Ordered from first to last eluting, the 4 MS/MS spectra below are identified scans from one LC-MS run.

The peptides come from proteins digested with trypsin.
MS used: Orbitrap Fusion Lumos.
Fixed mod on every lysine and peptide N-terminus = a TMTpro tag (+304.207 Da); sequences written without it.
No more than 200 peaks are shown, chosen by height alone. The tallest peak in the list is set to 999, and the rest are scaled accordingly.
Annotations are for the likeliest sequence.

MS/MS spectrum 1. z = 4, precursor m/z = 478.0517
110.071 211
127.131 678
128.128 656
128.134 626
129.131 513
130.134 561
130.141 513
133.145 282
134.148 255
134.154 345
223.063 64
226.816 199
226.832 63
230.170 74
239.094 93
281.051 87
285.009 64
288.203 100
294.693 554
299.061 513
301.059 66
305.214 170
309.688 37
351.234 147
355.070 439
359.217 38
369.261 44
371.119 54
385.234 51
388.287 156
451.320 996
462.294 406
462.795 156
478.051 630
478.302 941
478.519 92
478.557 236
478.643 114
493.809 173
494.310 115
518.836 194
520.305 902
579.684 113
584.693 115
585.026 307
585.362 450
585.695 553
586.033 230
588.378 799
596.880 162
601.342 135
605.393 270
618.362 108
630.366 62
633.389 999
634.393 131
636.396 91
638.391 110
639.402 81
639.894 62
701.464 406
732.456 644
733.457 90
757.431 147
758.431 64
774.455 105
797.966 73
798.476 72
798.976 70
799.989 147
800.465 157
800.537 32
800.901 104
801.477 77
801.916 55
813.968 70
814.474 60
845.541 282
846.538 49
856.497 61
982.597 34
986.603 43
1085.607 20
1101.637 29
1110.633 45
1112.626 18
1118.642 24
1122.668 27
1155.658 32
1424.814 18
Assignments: y5+ (618.36) | y5++ (309.69) | y6++ (359.22) | y7+ (774.46) | y9+ (986.60) | y9++ (493.81) | y10+ (1101.64) | b1++ (369.26) | b3++ (462.29) | b4++ (518.84) | b6++ (596.88) | y5-NH3+ (601.34) | y7-NH3+ (757.43) | y8-NH3+ (856.50) | p++++ (478.05) | cleaved tag (305.21) | reporter (127.13) | reporter (128.13) | reporter (128.13) | reporter (129.13) | reporter (130.13) | reporter (130.14) | reporter (133.15) | reporter (134.15) | reporter (134.15) | b3++ isotope (462.80) | p++++ isotope (478.30) | p++++ 2nd isotope (478.56) | y9++ isotope (494.31) | y7-NH3+ isotope (758.43)
Possible identities: {"KADIVGVSSLRR": "98%"}
Calculated monoisotopic mass: 1908.1766 Da
Mass error: +0.6 ppm
Neutral mass: 1908.178 Da
Probable co-eluting peptide: TNIVLHK [z=3] - y1+ (451.32) | b2+ (520.31) | y2+ (588.38) | b3+ (633.39) | y3+ (701.46) | b4+ (732.46) | b5+ (845.54) | b6+ (982.60)

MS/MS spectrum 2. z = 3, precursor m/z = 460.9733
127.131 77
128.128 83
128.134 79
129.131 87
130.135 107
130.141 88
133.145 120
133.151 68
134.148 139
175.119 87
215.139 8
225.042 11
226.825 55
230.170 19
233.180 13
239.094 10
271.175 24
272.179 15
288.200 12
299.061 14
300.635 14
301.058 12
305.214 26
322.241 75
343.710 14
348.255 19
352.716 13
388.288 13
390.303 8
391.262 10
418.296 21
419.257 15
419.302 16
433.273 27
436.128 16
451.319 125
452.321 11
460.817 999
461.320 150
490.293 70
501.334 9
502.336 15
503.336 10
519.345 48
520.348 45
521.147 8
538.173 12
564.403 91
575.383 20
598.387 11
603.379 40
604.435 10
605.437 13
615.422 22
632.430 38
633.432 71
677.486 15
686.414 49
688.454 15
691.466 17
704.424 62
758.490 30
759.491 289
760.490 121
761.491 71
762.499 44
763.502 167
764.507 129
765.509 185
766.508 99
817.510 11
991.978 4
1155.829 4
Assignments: y1+ (451.32) | y2+ (564.40) | y3+ (677.49) | b1+ (433.27) | b2+ (490.29) | b3+ (603.38) | b4+ (704.42) | b5+ (817.51) | b4-H2O+ (686.41) | a3+ (575.38) | cleaved tag (305.21) | reporter (127.13) | reporter (128.13) | reporter (128.13) | reporter (129.13) | reporter (130.14) | reporter (130.14) | reporter (133.15) | reporter (133.15) | reporter (134.15) | y1+ isotope (452.32)
Possible identities: {"QGITIIK": "85%", "QGITILK": "15%"}
I/L variants: identical fragment masses.
Calculated monoisotopic mass: 1379.8997 Da
Mass error: -1.2 ppm
Neutral mass: 1379.898 Da

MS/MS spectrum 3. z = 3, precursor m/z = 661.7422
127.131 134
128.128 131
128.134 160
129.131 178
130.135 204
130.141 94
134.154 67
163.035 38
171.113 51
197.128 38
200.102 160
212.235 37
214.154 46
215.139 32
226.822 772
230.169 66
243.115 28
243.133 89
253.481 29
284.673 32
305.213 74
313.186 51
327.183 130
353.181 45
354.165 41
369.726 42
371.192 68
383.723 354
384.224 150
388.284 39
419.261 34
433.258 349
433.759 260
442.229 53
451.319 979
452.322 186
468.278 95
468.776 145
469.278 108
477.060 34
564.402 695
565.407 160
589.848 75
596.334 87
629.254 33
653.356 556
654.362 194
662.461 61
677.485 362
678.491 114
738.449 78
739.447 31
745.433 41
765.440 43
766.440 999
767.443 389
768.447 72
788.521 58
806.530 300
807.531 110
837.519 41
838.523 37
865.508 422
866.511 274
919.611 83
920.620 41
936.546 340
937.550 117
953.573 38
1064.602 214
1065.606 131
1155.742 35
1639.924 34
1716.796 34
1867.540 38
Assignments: y1+ (451.32) | y2+ (564.40) | y3+ (677.49) | y4+ (806.53) | y5+ (919.61) | b1+ (468.28) | b2+ (596.33) | b3+ (653.36) | b4+ (766.44) | b5+ (865.51) | b6+ (936.55) | b7+ (1064.60) | y4-H2O+ (788.52) | a4+ (738.45) | int(GL) (171.11) | int(AQ) (200.10) | int(IE-CO) (215.14) | int(IE) (243.13) | int(AQI) (313.19) | int(QIE-H2O) (353.18) | int(QIE) (371.19) | int(AQIE) (442.23) | cleaved tag (305.21) | reporter (127.13) | reporter (128.13) | reporter (128.13) | reporter (129.13) | reporter (130.14) | reporter (130.14) | reporter (134.15) | y1+ isotope (452.32) | y2+ isotope (565.41) | b3+ isotope (654.36) | y3+ isotope (678.49) | a4+ isotope (739.45) | b4+ isotope (767.44) | b4+ 2nd isotope (768.45) | y4+ isotope (807.53) | b5+ isotope (866.51) | y5+ isotope (920.62) | b6+ isotope (937.55) | b7+ isotope (1065.61)
Possible identities: {"YQGLVAQIELLK": "99%"}
Calculated monoisotopic mass: 1982.2061 Da
Mass error: -0.7 ppm
Neutral mass: 1982.205 Da

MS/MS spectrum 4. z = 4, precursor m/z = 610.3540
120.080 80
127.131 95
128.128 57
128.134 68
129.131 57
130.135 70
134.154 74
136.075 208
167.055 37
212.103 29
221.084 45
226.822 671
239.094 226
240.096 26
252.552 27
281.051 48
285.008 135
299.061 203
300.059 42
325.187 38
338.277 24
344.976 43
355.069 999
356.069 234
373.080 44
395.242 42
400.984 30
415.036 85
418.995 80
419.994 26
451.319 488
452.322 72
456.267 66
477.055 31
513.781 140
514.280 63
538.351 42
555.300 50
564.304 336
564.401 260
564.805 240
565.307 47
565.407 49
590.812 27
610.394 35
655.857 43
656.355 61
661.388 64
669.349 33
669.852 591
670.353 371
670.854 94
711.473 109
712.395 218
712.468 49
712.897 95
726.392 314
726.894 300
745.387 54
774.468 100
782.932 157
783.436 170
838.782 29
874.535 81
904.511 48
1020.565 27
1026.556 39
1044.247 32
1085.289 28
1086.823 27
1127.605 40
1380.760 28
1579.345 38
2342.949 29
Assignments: y1+ (451.32) | y2+ (564.40) | y3+ (711.47) | y4+ (874.54) | b4+ (661.39) | b5+ (774.47) | b6++ (456.27) | b7+ (1026.56) | b7++ (513.78) | b8+ (1127.61) | b8++ (564.30) | b10++ (669.85) | b11++ (726.39) | b12++ (782.93) | b8-H2O++ (555.30) | int(PN) (212.10) | int(PNI) (325.19) | immonium F (120.08) | immonium Y (136.08) | reporter (127.13) | reporter (128.13) | reporter (128.13) | reporter (129.13) | reporter (130.14) | reporter (134.15) | y1+ isotope (452.32) | b7++ isotope (514.28) | b8++ isotope (564.81) | b8++ 2nd isotope (565.31) | y2+ isotope (565.41) | b10++ isotope (670.35) | b10++ 2nd isotope (670.85) | b11++ isotope (726.89) | b12++ isotope (783.44)
Possible identities: {"ADAVLHDTPNILYFIK": "99%"}
Calculated monoisotopic mass: 2437.3866 Da
Mass error: +0.1 ppm
Neutral mass: 2437.387 Da